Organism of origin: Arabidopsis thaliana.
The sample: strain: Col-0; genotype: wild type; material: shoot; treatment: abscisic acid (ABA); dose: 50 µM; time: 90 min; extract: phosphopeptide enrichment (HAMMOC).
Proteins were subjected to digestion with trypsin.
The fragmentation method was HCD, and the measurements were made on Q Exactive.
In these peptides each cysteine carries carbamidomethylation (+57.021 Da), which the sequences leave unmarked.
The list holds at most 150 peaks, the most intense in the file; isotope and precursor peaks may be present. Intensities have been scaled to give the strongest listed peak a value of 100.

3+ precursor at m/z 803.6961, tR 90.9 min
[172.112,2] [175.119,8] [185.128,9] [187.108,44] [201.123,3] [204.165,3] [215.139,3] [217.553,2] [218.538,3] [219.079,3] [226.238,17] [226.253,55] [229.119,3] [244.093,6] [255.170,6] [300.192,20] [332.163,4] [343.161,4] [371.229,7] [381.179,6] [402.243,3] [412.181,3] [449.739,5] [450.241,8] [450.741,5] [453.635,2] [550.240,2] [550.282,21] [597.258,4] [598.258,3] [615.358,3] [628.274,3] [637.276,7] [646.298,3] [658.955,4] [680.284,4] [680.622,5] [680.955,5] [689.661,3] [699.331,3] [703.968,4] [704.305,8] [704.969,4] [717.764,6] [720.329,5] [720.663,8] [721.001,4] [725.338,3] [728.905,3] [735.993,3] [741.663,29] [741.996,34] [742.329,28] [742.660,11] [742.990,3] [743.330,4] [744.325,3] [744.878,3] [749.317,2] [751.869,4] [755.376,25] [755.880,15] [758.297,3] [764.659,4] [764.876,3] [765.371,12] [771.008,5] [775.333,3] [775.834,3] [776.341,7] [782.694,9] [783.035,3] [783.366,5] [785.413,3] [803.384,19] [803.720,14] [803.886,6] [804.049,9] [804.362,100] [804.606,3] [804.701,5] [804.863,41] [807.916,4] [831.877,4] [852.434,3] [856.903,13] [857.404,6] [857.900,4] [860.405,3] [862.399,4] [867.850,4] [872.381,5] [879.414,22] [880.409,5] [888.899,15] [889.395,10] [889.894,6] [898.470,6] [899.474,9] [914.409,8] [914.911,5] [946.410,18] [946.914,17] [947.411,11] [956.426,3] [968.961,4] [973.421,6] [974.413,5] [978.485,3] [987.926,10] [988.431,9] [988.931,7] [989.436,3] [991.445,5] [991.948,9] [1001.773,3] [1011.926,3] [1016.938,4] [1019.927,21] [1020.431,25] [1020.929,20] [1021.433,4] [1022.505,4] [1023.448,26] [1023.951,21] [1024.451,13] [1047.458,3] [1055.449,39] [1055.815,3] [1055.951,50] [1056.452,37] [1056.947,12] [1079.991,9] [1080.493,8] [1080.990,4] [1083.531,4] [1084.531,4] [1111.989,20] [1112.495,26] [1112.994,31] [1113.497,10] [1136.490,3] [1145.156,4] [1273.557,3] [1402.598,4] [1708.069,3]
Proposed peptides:
1) SVIAM[+15.9949]DGGLFEHYTQFSESM[+15.9949]K - 99%
Formula: C105H157N25O36S2
Monoisotopic mass: 2408.0664 Da
Mass error: +0.0 ppm
Cleavages seen: 14 of 20
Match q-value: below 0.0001
What each peak is: {"381.179": "y3", "597.258": "y5", "872.381": "y7", "973.421": "y8", "1136.490": "y9", "1273.557": "y10", "637.276": "y10++", "1402.598": "y11", "775.333": "y12++", "831.877": "y13++", "888.899": "y15++", "946.410": "y16++", "1019.927": "y17++", "1055.449": "y18++", "703.968": "y18+++", "1111.989": "y19++", "741.663": "y19+++", "187.108": "b2", "300.192": "b3", "371.229": "b4", "628.274": "y10-H2O++", "856.903": "y15-CH4SO++", "914.409": "y16-CH4SO++", "987.926": "y17-CH4SO++", "1023.448": "y18-CH4SO++", "1079.991": "y19-CH4SO++", "332.163": "int IAM[+15.9949]", "343.161": "int DGGL", "598.258": "y5 13C", "704.305": "y18+++ 13C", "741.996": "y19+++ 13C", "742.329": "y19+++ 13C2", "742.660": "y19+++ 13C3", "775.834": "y12++ 13C", "857.404": "y15-CH4SO++ 13C", "857.900": "y15-CH4SO++ 13C2", "889.395": "y15++ 13C", "889.894": "y15++ 13C2", "914.911": "y16-CH4SO++ 13C", "946.914": "y16++ 13C", "947.411": "y16++ 13C2", "988.431": "y17-CH4SO++ 13C", "988.931": "y17-CH4SO++ 13C2", "989.436": "y17-CH4SO++ 13C3", "1020.431": "y17++ 13C", "1020.929": "y17++ 13C2", "1021.433": "y17++ 13C3", "1023.951": "y18-CH4SO++ 13C", "1024.451": "y18-CH4SO++ 13C2", "1055.951": "y18++ 13C", "1056.452": "y18++ 13C2", "1056.947": "y18++ 13C3", "1080.493": "y19-CH4SO++ 13C", "1080.990": "y19-CH4SO++ 13C2", "1112.495": "y19++ 13C", "1112.994": "y19++ 13C2", "1113.497": "y19++ 13C3"}